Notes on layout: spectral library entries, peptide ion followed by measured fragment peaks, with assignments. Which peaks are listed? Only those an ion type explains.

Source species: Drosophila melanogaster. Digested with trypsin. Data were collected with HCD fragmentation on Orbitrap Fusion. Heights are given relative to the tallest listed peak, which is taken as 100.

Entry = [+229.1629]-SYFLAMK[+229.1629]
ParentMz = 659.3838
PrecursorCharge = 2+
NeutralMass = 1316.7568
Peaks
[120.081:23] = F immonium
[136.076:26] = Y immonium
[230.169:100] = intact tag
[317.202:26] = b1
[376.275:38] = y1
[452.271:9] = a2
[480.265:20] = b2
[507.315:12] = y2
[578.354:21] = y3
[599.337:11] = a3
[627.333:40] = b3
[691.435:14] = y4
[740.419:34] = b4
[811.455:22] = b5
[942.496:11] = b6
Est. probability: 0.99

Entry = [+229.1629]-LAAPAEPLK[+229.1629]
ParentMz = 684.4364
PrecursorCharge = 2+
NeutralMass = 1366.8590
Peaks
[141.102:4] = int AP-CO
[169.097:5] = int AP
[230.170:100] = intact tag
[298.139:9] = int PAE
[315.259:29] = a1
[343.254:46] = b1
[376.275:53] = y1
[386.296:13] = a2
[395.191:4] = int PAEP
[414.291:63] = b2
[457.332:11] = a3
[485.328:48] = b3
[489.359:5] = y2
[586.412:68] = y3
[697.445:4] = y4-H2O
[715.456:13] = y4
[754.465:7] = a6
[782.461:25] = b6
[786.494:4] = y5
[883.544:46] = y6
[954.583:10] = y7
[1025.619:9] = y8
Est. probability: 0.99